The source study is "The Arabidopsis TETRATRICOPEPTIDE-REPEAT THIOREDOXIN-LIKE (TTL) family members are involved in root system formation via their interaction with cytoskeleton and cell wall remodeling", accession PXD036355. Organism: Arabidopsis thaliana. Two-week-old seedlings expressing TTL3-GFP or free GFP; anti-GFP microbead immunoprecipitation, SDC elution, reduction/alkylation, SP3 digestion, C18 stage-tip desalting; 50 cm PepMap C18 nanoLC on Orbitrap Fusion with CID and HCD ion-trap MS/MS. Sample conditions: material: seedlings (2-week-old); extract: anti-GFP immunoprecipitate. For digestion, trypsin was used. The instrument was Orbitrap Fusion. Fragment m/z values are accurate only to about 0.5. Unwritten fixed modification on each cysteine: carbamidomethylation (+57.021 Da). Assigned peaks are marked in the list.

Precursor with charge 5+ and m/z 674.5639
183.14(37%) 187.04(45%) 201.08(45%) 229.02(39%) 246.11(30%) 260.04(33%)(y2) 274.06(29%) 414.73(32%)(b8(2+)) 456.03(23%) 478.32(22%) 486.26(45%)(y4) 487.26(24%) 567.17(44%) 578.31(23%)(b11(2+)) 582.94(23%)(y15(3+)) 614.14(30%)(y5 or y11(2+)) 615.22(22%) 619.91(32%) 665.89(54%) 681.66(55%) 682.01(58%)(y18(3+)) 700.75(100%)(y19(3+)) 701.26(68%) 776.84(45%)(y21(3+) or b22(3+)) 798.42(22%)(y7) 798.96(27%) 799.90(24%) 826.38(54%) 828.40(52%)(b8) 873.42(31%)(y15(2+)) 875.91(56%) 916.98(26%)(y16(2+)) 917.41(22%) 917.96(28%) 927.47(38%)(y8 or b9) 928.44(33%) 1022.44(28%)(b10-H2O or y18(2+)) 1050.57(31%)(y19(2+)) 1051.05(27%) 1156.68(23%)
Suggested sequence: LGKN(+0.98)GVEEVLDLGPLSDFEKEGLEALKPELK selected as M+1 - 0.90
Modified residues: deamidation on N4
Monoisotopic mass: 3366.7810 Da
Intensity explained: 42%
Stretches of unproven order: L1-E8, V9-D11, P14-L15, D17-E24, A25-K27, P28-E29, L30-K31